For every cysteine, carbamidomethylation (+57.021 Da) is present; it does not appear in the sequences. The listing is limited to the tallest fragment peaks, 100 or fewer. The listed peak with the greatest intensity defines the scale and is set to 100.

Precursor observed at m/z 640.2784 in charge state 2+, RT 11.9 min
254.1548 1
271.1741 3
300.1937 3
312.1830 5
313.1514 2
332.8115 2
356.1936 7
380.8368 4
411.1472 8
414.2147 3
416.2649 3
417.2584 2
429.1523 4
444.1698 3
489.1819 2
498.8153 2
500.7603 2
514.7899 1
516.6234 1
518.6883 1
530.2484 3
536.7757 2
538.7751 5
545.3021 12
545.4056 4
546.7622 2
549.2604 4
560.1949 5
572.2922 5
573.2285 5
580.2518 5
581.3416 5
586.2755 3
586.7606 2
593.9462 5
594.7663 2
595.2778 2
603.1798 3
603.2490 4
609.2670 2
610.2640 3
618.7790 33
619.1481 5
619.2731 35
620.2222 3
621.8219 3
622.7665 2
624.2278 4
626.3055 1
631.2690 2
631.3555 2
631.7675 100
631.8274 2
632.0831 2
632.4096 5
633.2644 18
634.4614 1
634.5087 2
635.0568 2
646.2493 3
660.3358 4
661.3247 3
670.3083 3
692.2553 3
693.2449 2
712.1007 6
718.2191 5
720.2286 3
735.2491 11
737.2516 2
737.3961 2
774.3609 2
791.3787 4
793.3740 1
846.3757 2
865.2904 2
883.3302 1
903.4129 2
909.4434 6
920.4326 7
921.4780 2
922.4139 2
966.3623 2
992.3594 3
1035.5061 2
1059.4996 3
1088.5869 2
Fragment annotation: y3 = 416.2649, y4 = 545.3021, y5 = 660.3358, y6 = 791.3787, y7 = 920.4326, b3 = 489.1819, b4 = 620.2222, b5 = 735.2491, b7 = 992.3594, y2-NH3 = 271.1741, y8-NH3 = 1059.4996, y8-NH3(2+) = 530.2484, b5-NH3 = 718.2191, parent-H2O(2+) = 631.2690, parent-NH3(2+) = 631.7675
Possible peptides:
1. [+43.0058]-CREMDEQIR | very likely
Modified residues: carbamylation on the N-terminus | Formula: C48H82N18O19S2 | Mass error: -1.8 ppm | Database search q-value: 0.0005 | Residues the ladder does not order: C1-R2, I8-R9

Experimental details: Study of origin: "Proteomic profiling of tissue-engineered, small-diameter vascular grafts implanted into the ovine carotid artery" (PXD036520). Sample from Ovis aries. The enzyme used for digestion was trypsin. The instrument in this experiment was timsTOF Pro.